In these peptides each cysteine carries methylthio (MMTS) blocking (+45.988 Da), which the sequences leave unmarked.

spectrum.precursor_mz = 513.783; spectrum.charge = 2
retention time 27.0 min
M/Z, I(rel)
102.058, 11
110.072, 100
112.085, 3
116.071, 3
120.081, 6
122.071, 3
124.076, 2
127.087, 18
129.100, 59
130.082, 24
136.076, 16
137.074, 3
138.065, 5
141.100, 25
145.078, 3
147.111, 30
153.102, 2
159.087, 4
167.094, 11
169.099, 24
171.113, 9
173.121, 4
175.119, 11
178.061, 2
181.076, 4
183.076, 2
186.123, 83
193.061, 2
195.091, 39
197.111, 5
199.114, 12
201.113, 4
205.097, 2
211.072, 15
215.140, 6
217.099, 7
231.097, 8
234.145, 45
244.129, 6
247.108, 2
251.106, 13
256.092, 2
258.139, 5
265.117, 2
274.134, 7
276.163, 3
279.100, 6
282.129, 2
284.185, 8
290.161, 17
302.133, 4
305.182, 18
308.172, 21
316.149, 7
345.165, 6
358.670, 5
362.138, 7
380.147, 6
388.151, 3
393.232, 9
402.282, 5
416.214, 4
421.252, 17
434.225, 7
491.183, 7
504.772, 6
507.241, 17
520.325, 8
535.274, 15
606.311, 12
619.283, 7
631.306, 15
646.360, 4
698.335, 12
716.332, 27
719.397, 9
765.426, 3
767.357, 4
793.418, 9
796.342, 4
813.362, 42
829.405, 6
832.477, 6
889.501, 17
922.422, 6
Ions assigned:
147.11: y1
234.15: y2
507.24: y5
606.31: y6
719.40: y7
832.48: y8
889.50: y9
195.09: b2
308.17: b3
421.25: b4
520.33: b5
793.42: b8
290.16: b3-H2O
646.36: b7-H2O
167.09: a2
765.43: a8
504.77: p-H2O²⁺
244.13: internal-VSG
110.07: immonium H
Possible peptides:
#1 HGLIVSGESK [almost certain]
Mods: none | Formula: C44H75N13O15 | Bond coverage: 7 of 9 | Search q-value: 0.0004 | From protein: CTP synthase (pyrG, A8FJJ0) | Protein positions: 487-496 | Organism: Campylobacter jejuni | Residues the ladder does not order: S6-E8

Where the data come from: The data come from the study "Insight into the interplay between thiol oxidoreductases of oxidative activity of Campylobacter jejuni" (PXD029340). The origin of the sample is Campylobacter jejuni subsp. jejuni 81116. Sample conditions: strain: 81116; genome: CP000814; material: cells; extract: periplasmic proteins (osmotic shock, TCA precipitation); medium: BHI with 5% fetal bovine serum; time: 16-18 h; setting: microaerobic, 37 °C. Proteolysis was carried out with trypsin. MS instrument: Q Exactive.